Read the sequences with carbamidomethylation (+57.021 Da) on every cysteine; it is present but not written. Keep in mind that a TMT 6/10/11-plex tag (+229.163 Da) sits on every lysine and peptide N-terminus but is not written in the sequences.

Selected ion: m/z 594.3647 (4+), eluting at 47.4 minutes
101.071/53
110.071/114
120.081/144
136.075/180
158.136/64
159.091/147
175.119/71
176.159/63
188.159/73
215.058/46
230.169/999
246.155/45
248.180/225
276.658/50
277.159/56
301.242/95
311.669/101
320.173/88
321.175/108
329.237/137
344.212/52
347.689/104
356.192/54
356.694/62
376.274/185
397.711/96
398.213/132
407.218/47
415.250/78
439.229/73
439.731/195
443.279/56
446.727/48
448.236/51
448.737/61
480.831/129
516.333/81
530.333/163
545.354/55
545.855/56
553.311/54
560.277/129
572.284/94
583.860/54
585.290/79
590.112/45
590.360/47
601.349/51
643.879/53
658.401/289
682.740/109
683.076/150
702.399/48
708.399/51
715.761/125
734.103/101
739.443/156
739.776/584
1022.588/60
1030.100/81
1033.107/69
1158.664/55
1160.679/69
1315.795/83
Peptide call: VNSATKPEEGGLKK 0.99
Elemental formula: C94[13C]16H188N22[15N]4O30; Mass error: -4.5 ppm; Matched intensity: 37%; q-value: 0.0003; Observed mass: 2373.430 Da; Order taken from the database: S3-A4, P7-E8, G10-K13
Matched peaks: whole tag 230.169 | a1 301.242 | b1 329.237 | y1 376.274 | b2 443.279 | y5^2 480.831 | b6^2 530.333 | y6^2 545.354 | y6^2 M+1 545.855 | parent-NH3^4 590.112 | parent-NH3^4 M+1 590.360 | b4 601.349 | y8^2 658.401 | y13^3 682.740 | y13^3 M+1 683.076 | b5 702.399 | y8 1315.795

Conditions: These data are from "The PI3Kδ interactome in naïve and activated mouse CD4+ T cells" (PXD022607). Sample species: Mus musculus. Conditions of this sample: material: CD4+ T cell blasts; extract: streptavidin affinity purification; mixed: p110δ-AviTag vs control pull-down, unstimulated vs TCR-stimulated. Digested with trypsin. The instrument in this experiment was Q Exactive Plus; ions were fragmented by HCD.